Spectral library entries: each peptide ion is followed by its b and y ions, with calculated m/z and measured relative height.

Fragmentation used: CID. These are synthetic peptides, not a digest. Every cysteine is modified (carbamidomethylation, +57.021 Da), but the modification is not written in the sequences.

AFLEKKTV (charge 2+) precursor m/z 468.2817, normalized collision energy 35
219.113 52 b2
332.197 11 b3
347.229 9 y3
359.218 70 b6^2
409.742 47 b7^2
432.763 34 y7^2
461.239 8 b4
475.324 15 y4
589.334 5 b5
604.366 34 y5
717.451 100 y6
818.477 5 b7

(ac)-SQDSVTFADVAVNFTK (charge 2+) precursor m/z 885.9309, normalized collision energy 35
373.135 8 b3
395.229 2 y3
460.167 19 b4
509.272 9 y4
556.293 1 y10^2
559.236 2 b5
608.340 100 y5
660.284 2 b6
679.377 8 y6
778.446 4 y7
807.352 2 b7
821.410 2 y15^2
893.473 3 y8
964.510 8 y9
1092.484 4 b10
1111.578 4 y10
1163.521 7 b11
1212.626 8 y11
1262.590 7 b12
1523.701 1 b14
1624.749 1 b15

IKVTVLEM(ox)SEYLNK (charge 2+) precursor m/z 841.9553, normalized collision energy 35
242.186 3 b2
261.156 9 y2
341.255 14 b3
374.240 12 y3
442.302 8 b4
450.710 2 y7^2
465.770 3 b8^2
515.232 3 y8^2
537.303 33 y4
541.371 36 b5
571.774 3 y9^2
573.807 3 b10^2
621.308 3 y10^2
654.455 38 b6
655.339 69 b11^2
666.346 14 y5
671.832 9 y11^2
711.881 6 b12^2
721.366 5 y12^2
753.378 30 y6
768.903 16 b13^2
783.497 31 b7
785.413 25 y13^2
900.413 34 y7
930.533 14 b8
1017.565 5 b9
1029.456 62 y8
1142.540 100 y9
1146.608 28 b10
1241.608 25 y10
1309.671 25 b11
1342.656 61 y11
1422.755 30 b12
1441.724 48 y12
1536.798 12 b13

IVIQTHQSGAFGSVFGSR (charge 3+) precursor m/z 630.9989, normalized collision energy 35
213.160 4 b2
262.151 1 y2
319.172 7 y3
326.244 2 b3
428.719 7 y8^2
454.302 5 b4
464.238 1 y9^2
466.241 26 y4
482.764 5 b9^2
492.749 2 y10^2
518.283 14 b10^2
536.265 3 y11^2
555.350 4 b5
565.309 9 y5
591.817 21 b11^2
600.294 14 y12^2
620.328 8 b12^2
652.341 8 y6
663.844 5 b13^2
668.823 2 y13^2
692.409 4 b6
709.363 24 y7
713.378 12 b14^2
719.347 6 y14^2
783.376 8 y15^2
786.912 17 b15^2
815.423 6 b16^2
820.468 4 b7
839.918 100 y16^2
856.431 12 y8
858.939 4 b17^2
889.453 4 y17^2
907.500 2 b8
927.468 1 y9
964.521 2 b9
984.490 4 y10
1035.558 7 b10
1182.627 1 b11

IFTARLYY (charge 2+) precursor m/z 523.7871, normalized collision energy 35
182.081 45 y1
261.160 23 b2
295.176 5 b5^2
343.187 2 y5^2
345.145 14 y2
362.207 6 b3
433.245 38 b4
458.229 14 y3
467.245 12 y7^2
589.346 6 b5
614.330 10 y4
685.367 15 y5
702.430 16 b6
786.414 58 y6
865.493 100 b7
933.483 4 y7

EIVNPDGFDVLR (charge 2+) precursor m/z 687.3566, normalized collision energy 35
243.134 6 b2
288.203 2 y2
342.202 19 b3
387.271 2 y3
411.211 2 y7^2
456.245 9 b4
459.738 11 y8^2
502.298 6 y4
516.759 16 y9^2
553.298 1 b5
566.293 9 y10^2
622.835 2 y11^2
649.367 2 y5
668.325 2 b6
706.388 5 y6
821.415 3 y7
872.415 1 b8
918.468 70 y8
987.442 1 b9
1032.511 100 y9
1086.510 1 b10
1131.579 13 y10
1199.594 1 b11

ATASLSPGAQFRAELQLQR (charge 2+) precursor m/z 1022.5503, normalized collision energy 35
416.262 5 y3
444.245 1 b5
544.320 5 y4
628.330 2 b7
629.831 3 b13^2
644.860 2 y10^2
657.404 24 y5
680.378 6 y11^2
685.352 2 b8
694.352 2 b14^2
708.889 8 y12^2
750.894 2 b15^2
757.415 19 y13^2
786.447 8 y6
800.931 10 y14^2
814.923 1 b16^2
857.484 22 y7
871.465 4 b17^2
884.447 2 b10
900.989 7 y16^2
935.495 3 b18^2
936.508 7 y17^2
987.032 14 y18^2
1013.585 100 y8
1160.653 1 y9
1187.617 4 b12
1258.654 2 b13
1359.749 6 y11
1387.696 30 b14
1416.771 4 y12
1500.781 7 b15
1513.823 3 y13
1628.839 7 b16
1713.939 2 y15
1741.923 5 b17
1869.982 21 b18

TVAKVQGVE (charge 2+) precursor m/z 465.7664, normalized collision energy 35
148.060 11 y1
201.123 31 b2
247.129 1 y2
272.160 3 b3
304.150 6 y3
392.240 14 b8^2
400.255 2 b4
415.243 2 y8^2
432.209 3 y4
499.324 3 b5
531.277 2 y5
627.382 14 b6
659.372 6 y6
684.404 4 b7
730.409 100 y7
783.472 28 b8

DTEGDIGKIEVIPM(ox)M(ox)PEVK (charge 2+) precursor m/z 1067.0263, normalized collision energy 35
472.277 12 y4
518.173 6 b5
529.754 2 b10^2
602.801 3 y10^2
619.312 5 y5
631.257 10 b6
659.343 3 y11^2
684.356 2 b13^2
688.278 3 b7
723.391 2 y12^2
751.901 4 y13^2
757.874 2 b14^2
766.347 4 y6
808.444 20 y14^2
816.373 6 b8
831.392 1 b15^2
863.400 100 y7
865.957 24 y15^2
879.918 3 b16^2
894.468 9 y16^2
929.457 23 b9
958.989 7 y17^2
976.484 24 y8
1009.513 31 y18^2
1058.500 35 b10
1075.553 3 y9
1157.568 18 b11
1204.595 19 y10
1270.652 77 b12
1317.679 11 y11
1367.705 1 b13
1445.774 4 y12
1502.796 8 y13
1514.741 1 b14
1615.880 2 y14
1661.776 3 b15
1887.871 4 b17

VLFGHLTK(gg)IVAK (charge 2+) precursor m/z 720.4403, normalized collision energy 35
213.160 3 b2
218.150 7 y2
317.218 14 y3
360.228 3 b3
417.250 7 b4
430.302 12 y4
443.790 2 y7^2
505.793 5 b8^2
512.319 43 y8^2
540.830 36 y9^2
554.309 22 b5
562.335 9 b9^2
611.869 12 b10^2
614.364 100 y10^2
647.388 15 b11^2
667.393 40 b6
670.906 25 y11^2
672.440 17 y5
768.440 11 b7
773.488 56 y6
886.572 44 y7
1010.578 18 b8
1023.631 18 y8
1080.652 24 y9
1123.662 19 b9
1222.731 31 b10
1227.721 13 y10
1293.768 17 b11